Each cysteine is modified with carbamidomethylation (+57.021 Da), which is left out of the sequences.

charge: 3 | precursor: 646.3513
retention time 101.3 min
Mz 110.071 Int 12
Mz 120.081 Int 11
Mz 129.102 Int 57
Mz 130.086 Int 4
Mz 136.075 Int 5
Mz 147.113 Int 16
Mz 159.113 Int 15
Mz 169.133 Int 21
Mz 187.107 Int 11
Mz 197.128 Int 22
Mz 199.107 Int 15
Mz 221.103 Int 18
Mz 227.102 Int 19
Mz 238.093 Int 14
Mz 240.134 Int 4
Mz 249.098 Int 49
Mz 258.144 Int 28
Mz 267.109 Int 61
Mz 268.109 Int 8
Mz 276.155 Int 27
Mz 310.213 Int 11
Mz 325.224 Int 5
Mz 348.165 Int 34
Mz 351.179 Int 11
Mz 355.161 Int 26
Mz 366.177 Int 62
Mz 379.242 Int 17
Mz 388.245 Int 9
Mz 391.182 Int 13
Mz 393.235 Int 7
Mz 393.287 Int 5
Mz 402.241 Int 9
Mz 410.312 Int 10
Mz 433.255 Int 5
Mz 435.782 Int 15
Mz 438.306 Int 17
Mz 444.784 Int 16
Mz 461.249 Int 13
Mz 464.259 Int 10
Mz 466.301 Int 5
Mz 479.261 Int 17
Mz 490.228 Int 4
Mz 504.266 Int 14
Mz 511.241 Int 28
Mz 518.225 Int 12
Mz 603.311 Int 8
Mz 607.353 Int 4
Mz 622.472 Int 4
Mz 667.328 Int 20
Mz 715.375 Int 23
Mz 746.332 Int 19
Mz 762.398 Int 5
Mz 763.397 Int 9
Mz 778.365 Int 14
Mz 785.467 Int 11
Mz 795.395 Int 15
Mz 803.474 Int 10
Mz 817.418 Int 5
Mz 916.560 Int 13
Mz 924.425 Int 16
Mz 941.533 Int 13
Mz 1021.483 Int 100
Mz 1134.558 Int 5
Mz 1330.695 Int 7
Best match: EHVIKPVIPEQYLDEK [99%]
Modified residues: none | Monoisotopic mass: 1936.0306 Da | Intensity explained: 77% | Backbone bonds with an ion: 13 of 15 | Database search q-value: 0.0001 | Stretches of unproven order: E1-H2, P6-V7
Marked peaks: {"110.071": "imm. H", "129.102": "y(1)-H2O", "130.086": "y(1)-NH3", "136.075": "imm. Y", "147.113": "y(1)", "169.133": "int(PV-CO)", "197.128": "int(PV)", "199.107": "int(PE-CO)", "227.102": "int(PE)", "240.134": "b(4)++", "249.098": "b(2)-H2O", "258.144": "y(2)-H2O", "267.109": "b(2)", "276.155": "y(2)", "310.213": "int(PVI)", "325.224": "int(KPV)", "348.165": "b(3)-H2O", "355.161": "int(PEQ)", "366.177": "b(3)", "391.182": "y(3)", "393.235": "b(7)-H2O++", "402.241": "b(7)++", "438.306": "int(VIKP)", "461.249": "b(4)-H2O", "479.261": "b(4)", "504.266": "y(4)", "511.241": "y(8)++", "518.225": "int(PEQY)", "607.353": "b(5)", "667.328": "y(5)", "746.332": "int(PEQYLD)", "778.365": "y(6)-NH3", "785.467": "b(7)-H2O", "795.395": "y(6)", "803.474": "b(7)", "916.560": "b(8)", "924.425": "y(7)", "1021.483": "y(8)", "1134.558": "y(9)", "1330.695": "y(11)"}

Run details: Proteolytic enzyme: trypsin. Instrument for these spectra: Q Exactive.